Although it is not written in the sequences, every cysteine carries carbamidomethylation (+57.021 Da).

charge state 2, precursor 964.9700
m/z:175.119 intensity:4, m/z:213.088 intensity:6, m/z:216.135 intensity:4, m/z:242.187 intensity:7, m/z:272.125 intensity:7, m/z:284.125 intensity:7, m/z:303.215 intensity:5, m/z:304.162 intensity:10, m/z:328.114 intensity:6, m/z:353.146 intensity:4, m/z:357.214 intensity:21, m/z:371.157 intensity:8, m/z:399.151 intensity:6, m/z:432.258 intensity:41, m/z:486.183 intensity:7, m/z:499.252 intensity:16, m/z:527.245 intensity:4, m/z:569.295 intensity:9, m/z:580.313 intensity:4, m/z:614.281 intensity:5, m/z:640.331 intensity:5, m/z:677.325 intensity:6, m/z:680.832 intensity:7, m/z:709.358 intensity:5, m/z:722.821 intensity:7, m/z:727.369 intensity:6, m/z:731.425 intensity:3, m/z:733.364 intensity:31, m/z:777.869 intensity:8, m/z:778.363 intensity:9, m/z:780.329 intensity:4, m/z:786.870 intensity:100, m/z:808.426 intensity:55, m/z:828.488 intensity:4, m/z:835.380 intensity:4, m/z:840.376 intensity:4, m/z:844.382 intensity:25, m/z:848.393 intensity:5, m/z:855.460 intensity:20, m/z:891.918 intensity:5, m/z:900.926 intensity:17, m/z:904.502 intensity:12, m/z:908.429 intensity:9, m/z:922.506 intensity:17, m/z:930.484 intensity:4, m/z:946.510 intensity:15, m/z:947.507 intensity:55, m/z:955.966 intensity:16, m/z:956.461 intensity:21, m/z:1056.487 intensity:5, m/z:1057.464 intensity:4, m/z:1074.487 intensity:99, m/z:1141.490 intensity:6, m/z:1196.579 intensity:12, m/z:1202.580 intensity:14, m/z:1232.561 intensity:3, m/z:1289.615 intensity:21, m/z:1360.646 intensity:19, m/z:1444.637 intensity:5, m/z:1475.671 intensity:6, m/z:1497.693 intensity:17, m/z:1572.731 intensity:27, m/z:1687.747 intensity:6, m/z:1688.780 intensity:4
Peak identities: no assignments
Peptide matches: no reliable match
Observed mass: 1927.925 Da

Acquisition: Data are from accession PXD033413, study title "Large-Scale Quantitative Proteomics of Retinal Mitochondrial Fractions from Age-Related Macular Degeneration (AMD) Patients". The origin of the sample is Homo sapiens. Experimental condition: material: retinal pigment epithelium, organelle-enriched fraction; clinical group: no AMD (Minnesota Grading System stage 1). Protein cleavage by trypsin. The spectra were recorded on Orbitrap Fusion Lumos.